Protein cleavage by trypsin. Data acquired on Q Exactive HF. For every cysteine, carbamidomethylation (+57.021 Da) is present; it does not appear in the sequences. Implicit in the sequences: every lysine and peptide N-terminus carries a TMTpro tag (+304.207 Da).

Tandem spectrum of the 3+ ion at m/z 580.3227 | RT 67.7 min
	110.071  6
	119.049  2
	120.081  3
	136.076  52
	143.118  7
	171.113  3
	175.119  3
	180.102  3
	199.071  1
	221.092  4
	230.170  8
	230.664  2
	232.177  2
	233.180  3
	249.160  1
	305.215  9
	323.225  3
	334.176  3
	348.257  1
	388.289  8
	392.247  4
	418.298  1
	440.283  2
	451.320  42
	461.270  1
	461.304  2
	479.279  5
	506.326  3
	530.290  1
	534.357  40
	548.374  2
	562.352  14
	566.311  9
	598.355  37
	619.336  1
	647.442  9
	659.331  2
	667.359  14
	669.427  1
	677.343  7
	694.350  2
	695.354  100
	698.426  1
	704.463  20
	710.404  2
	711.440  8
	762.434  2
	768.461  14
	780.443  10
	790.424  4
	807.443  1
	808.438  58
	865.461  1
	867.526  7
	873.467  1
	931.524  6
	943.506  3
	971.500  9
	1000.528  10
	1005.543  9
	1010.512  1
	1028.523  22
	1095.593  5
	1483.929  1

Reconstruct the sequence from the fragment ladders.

The 3+ precursor at m/z 580.3227 corresponds to a neutral mass of 1737.946 Da.

Starting from water plus a proton (19.018), the y series reads from the C-terminus:
y1 451.320: +432.302 = K(+304.21)
y2 598.355: +147.035 = M(+15.99)
y3 711.440: +113.085 = L/I
y4 768.461: +57.021 = G
y5 931.524: +163.063 = Y
Last y -> MH+ (whole peptide): 807.43 = a stretch that the mass alone does not identify

b-ion series, N-terminus onward, starting at 1.007 (a proton):
b1 392.247: +391.240 = S with the terminal +304.21
b2 479.279: +87.032 = S
b3 566.311: +87.032 = S
b4 695.354: +129.043 = E
b5 808.438: +113.084 = L/I
b6 971.500: +163.062 = Y
b7 1028.523: +57.023 = G
Delta (MH+ - H2O - last b): 692.42 = a stretch that the mass alone does not identify

Peptide: SSSEIYGLM(+15.99)K | calculated mass: 1737.947 Da. The ladders do not distinguish L from I.

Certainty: 99%
Fragment ions:
* 451.320 = y1
* 598.355 = y2
* 711.440 = y3
* 768.461 = y4
* 931.524 = y5
* 392.247 = b1
* 479.279 = b2
* 566.311 = b3
* 695.354 = b4
* 808.438 = b5
* 971.500 = b6
* 1028.523 = b7
* 534.357 = y2-CH4SO
* 647.442 = y3-CH4SO
* 704.463 = y4-CH4SO
* 867.526 = y5-CH4SO
* 461.270 = b2-H2O
* 677.343 = b4-H2O
* 790.424 = b5-H2O
* 1010.512 = b7-H2O
* 667.359 = a4
* 780.443 = a5
* 943.506 = a6
* 1000.528 = a7
* 143.118 = internal GL-CO
* 171.113 = internal GL
* 221.092 = internal YG
* 334.176 = internal IYG
* 136.076 = imm. Y
* 305.215 = intact tag